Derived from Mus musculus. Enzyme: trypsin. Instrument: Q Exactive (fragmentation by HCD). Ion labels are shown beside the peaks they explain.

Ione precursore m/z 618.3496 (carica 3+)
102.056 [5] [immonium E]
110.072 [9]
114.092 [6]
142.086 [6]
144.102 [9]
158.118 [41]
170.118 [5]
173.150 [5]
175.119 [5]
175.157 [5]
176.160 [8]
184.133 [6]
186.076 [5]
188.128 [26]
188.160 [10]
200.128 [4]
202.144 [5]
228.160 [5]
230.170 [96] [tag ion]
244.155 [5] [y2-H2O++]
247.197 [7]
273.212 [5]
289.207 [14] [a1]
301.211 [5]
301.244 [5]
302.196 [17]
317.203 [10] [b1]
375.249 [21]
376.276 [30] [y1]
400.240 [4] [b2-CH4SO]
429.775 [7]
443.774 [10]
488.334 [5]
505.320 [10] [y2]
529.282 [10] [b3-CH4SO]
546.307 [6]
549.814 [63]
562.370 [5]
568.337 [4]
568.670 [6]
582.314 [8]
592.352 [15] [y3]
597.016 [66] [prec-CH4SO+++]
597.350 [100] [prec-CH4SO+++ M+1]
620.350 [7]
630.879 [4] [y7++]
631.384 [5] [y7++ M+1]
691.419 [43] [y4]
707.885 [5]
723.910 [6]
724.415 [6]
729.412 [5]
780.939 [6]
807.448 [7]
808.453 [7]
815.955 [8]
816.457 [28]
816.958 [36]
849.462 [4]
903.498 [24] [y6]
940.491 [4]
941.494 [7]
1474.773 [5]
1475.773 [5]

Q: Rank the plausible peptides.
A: (tmt)-SM(ox)EK(tmt)PDVSEK(tmt) (0.99)